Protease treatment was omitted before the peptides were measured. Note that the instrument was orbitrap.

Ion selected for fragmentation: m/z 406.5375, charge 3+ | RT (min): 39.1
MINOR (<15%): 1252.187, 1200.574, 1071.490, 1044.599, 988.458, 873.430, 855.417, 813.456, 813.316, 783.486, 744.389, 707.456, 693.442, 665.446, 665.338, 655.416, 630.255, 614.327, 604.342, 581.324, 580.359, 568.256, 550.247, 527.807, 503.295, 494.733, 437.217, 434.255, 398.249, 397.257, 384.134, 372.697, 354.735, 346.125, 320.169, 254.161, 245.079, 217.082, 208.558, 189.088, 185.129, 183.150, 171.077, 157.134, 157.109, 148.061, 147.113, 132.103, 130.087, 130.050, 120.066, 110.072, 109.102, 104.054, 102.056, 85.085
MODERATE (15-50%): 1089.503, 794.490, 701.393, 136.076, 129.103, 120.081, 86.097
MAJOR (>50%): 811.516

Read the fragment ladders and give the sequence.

The uncharged mass of the precursor at m/z 406.5375 (3+) is 1216.591 Da.

The y series is read from the C-terminus and starts from water plus a proton (19.018):
y1 147.113: +128.095 = K
y3 434.255: +287.142 = tentatively M + R, or T + W, order unknown
y4 581.324: +147.069 = F
y5 744.389: +163.065 = Y
y6 873.430: +129.041 = E
y7 988.458: +115.028 = D
y8 1089.503: +101.045 = T
The gap from the last y ion to the whole peptide (MH+) is 128.09, which corresponds to K

Partial sequence: KTDEYF[287.142 Da]K.

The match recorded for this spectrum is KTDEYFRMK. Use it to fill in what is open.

Gap 287.142 -> RM (287.142)
The peptide's calculated mass is 1216.591 Da.

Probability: 99%
Ions assigned:
ion	m/z
y8	1089.503
y1-H2O	129.103
imm. Y	136.076
imm. F	120.081
y4	581.324
y5	744.389
y6	873.430
y1-NH3	130.087
y3	434.255
y6-H2O	855.417
imm. E	102.056
y1	147.113
y6 2+	437.217
y7 2+	494.733
y7	988.458
y5 2+	372.697
TDE internal	346.125
b8	1071.490
imm. M	104.054